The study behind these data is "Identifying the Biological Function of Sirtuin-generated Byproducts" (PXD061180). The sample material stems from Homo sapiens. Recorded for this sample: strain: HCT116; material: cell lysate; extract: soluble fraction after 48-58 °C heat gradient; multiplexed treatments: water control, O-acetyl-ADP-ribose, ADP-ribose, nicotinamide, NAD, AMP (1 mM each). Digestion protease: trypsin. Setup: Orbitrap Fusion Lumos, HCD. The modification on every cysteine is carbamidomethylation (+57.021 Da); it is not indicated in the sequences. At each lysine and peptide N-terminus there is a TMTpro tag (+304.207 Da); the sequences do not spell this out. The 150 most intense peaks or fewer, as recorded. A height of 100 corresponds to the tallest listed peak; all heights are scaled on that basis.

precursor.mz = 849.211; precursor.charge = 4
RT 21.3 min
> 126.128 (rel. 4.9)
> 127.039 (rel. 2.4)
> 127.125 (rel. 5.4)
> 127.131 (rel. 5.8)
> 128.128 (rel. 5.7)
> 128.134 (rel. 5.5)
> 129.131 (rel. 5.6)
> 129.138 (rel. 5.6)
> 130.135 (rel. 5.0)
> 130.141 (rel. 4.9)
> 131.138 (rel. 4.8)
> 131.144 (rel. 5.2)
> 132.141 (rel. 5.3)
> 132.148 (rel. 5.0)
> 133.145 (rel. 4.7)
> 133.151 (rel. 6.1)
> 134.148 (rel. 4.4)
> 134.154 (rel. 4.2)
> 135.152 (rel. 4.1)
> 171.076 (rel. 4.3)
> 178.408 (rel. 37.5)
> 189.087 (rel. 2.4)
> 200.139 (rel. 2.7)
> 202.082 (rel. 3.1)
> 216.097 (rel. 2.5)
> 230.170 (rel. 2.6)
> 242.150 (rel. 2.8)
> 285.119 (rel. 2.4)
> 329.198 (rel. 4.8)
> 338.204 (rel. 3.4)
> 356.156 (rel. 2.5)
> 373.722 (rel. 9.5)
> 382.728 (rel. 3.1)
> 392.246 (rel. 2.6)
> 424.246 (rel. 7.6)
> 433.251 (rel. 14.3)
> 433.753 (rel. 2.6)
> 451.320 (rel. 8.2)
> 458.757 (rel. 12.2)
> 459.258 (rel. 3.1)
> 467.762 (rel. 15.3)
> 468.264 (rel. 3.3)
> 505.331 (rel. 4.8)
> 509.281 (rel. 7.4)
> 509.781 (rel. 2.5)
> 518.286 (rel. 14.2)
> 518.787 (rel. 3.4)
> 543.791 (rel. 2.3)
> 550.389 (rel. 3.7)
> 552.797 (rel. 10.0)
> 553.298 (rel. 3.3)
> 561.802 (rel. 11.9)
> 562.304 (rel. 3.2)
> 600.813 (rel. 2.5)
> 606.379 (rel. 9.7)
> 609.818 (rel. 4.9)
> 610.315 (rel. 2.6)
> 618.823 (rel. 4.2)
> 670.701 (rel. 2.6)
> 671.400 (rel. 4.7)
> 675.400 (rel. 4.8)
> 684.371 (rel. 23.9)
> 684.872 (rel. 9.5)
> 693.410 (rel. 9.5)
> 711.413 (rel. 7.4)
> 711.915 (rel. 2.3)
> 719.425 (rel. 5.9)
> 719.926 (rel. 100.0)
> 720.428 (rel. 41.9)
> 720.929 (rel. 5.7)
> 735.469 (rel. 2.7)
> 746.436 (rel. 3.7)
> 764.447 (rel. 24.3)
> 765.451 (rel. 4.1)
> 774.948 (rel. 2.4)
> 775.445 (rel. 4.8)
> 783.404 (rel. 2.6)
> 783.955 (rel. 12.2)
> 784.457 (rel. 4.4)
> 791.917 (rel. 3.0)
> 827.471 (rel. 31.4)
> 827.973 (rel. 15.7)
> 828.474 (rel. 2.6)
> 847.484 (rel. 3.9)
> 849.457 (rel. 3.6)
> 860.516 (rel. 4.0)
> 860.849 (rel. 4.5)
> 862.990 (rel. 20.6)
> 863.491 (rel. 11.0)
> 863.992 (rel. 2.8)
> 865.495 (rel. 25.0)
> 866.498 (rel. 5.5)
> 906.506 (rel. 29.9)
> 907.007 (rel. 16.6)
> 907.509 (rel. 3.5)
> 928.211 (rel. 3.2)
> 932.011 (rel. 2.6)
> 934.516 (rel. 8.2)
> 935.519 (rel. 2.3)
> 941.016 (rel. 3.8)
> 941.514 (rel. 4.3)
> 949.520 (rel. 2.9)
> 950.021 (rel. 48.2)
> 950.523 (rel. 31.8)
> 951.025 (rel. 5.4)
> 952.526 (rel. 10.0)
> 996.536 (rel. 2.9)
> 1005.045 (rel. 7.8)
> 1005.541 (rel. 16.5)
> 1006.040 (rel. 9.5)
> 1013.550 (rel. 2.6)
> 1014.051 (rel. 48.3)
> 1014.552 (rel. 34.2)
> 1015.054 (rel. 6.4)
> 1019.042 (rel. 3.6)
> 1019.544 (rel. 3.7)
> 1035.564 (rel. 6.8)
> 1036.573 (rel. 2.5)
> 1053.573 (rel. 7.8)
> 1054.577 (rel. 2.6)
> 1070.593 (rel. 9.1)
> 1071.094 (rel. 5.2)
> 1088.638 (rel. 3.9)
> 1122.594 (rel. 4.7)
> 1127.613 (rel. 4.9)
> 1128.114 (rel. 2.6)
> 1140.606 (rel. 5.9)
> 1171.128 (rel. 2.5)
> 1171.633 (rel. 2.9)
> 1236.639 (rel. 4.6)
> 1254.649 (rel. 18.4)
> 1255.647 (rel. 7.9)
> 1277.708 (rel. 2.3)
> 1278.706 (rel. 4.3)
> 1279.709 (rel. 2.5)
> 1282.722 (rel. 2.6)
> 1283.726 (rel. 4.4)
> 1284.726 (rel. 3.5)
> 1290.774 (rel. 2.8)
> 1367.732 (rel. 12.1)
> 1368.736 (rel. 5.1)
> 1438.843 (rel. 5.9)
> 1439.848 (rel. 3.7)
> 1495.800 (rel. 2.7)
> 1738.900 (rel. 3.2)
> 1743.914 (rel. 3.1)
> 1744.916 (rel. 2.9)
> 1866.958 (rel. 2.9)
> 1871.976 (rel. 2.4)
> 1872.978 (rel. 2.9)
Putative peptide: SLTSATSTSNIQSSASQPPRPQQGQVK (confidence 99%)
Monoisotopic mass: 3392.8145 Da; Matched intensity: 73%; Bond coverage: 22 of 26; Protein match: Nucleosome-remodeling factor subunit BPTF (BPTF, Q12830); Location: 2246-2272; Measured neutral mass: 3392.815 Da
Fragment annotation: 719.926 = y(10)++; 1014.051 = y(16)++; 950.021 = y(15)++; 720.428 = y(10)++ M+1; 1014.552 = y(16)++ M+1; 950.523 = y(15)++ M+1; 827.471 = y(12)++; 906.506 = y(14)++; 865.495 = b(6); 764.447 = b(5); 862.990 = y(13)++; 1254.649 = b(10); 907.007 = y(14)++ M+1; 1005.541 = y(16)-NH3++; 827.973 = y(12)++ M+1; 783.955 = y(11)++; 1367.732 = b(11); 863.491 = y(13)++ M+1; 952.526 = b(7); 606.379 = b(3); 693.410 = b(4); 1006.040 = y(16)-NH3++ M+1; 1070.593 = y(17)++; 451.320 = y(1); 934.516 = b(7)-H2O; 1255.647 = b(10) M+1; 1053.573 = b(8); 1005.045 = y(16)-H2O++; 711.413 = y(10)-NH3++; 1035.564 = b(8)-H2O; 1015.054 = y(16)++ M+2; 133.151 = reporter ion; 1438.843 = y(10); 1140.606 = b(9); 127.131 = reporter ion; 128.128 = reporter ion; 720.929 = y(10)++ M+2; 129.131 = reporter ion; 129.138 = reporter ion; 866.498 = b(6) M+1; 128.134 = reporter ion; 127.125 = reporter ion; 951.025 = y(15)++ M+2; 132.141 = reporter ion; 131.144 = reporter ion; 1071.094 = y(17)++ M+1; 1368.736 = b(11) M+1; 130.135 = reporter ion; 132.148 = reporter ion; 126.128 = reporter ion; 1127.613 = y(18)++; 130.141 = reporter ion; 775.445 = y(11)-NH3++; 505.331 = b(2); 675.400 = b(4)-H2O; 131.138 = reporter ion; 671.400 = y(9)++; 133.145 = reporter ion; 1122.594 = b(9)-H2O; 1236.639 = b(10)-H2O; 134.148 = reporter ion; 784.457 = y(11)++ M+1; 941.514 = y(15)-H2O++ M+1; 171.076 = TS-H2O internal; 134.154 = reporter ion; 135.152 = reporter ion; 765.451 = b(5) M+1; 1088.638 = y(7); 847.484 = b(6)-H2O; 941.016 = y(15)-H2O++; 746.436 = b(5)-H2O; 550.389 = y(2); 1439.848 = y(10) M+1; 907.509 = y(14)++ M+2; 202.082 = SN internal; 1171.633 = y(19)++ M+1; 242.150 = IQ internal; 863.992 = y(13)++ M+2; 1495.800 = b(12); 735.469 = y(4); 1128.114 = y(18)++ M+1; 828.474 = y(12)++ M+2; 392.246 = b(1); 1054.577 = b(8) M+1; 1171.128 = y(19)++; 1036.573 = b(8)-H2O M+1; 216.097 = QS internal; 189.087 = TS internal; 711.915 = y(10)-NH3++ M+1; 935.519 = b(7)-H2O M+1